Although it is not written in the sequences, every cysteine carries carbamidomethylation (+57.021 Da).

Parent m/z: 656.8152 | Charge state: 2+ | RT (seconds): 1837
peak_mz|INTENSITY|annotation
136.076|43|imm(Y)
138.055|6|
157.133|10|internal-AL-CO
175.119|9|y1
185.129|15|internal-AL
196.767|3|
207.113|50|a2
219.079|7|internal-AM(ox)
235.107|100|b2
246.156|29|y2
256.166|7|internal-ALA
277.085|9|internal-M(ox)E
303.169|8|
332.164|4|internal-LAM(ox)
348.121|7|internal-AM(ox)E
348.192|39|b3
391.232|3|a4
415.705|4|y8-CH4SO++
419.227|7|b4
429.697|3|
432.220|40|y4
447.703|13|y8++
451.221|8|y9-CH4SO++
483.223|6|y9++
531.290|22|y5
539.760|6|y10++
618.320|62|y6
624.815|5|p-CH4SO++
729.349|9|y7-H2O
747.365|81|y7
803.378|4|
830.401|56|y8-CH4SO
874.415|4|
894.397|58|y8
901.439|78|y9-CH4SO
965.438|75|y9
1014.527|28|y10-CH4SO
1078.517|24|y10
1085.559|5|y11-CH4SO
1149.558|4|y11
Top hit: YALAM(ox)ESVGEAR [firm, 99%]
Elemental formula: C55H89N15O20S | Precursor error: +2.2 ppm | Intensity explained: 97% | Source protein: BAR domain-containing protein (SMACR_12585, A0A8S9A0N5) | Measured neutral mass: 1311.616 Da

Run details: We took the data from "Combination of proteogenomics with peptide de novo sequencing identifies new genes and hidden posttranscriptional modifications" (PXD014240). Organism of origin: Sordaria macrospora. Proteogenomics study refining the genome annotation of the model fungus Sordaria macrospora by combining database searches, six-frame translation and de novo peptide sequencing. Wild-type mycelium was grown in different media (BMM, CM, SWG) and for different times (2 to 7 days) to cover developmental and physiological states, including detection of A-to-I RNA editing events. Digestion enzyme: trypsin.